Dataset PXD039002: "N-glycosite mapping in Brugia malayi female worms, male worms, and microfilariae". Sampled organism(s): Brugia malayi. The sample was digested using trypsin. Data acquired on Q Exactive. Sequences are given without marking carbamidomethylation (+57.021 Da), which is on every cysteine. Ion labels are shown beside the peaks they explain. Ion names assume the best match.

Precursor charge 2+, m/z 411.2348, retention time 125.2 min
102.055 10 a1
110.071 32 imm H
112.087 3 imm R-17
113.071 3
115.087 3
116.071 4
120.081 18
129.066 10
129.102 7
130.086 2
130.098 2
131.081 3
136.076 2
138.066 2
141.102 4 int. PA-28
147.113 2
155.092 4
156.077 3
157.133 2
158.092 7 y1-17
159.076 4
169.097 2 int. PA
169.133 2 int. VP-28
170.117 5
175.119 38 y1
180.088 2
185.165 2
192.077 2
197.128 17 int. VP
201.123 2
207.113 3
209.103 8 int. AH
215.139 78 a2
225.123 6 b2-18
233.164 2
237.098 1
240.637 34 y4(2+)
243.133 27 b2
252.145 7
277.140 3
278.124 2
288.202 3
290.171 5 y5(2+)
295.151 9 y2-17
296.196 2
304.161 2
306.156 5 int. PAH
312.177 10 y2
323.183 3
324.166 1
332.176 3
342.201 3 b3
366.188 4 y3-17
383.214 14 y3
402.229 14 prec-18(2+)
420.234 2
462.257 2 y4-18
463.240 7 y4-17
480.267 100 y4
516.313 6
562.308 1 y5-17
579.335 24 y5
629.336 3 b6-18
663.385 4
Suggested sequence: EIVPAHR
How sure: confident
PTMs: none
Calculated monoisotopic mass: 820.4555 Da
Error: -0.6 ppm
Explained intensity: 79%
Backbone bonds with an ion: 5 of 6
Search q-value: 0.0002
From protein: L-lactate dehydrogenase (Bma-ldh-1, A0A0I9N7Y1)
Location: 29-35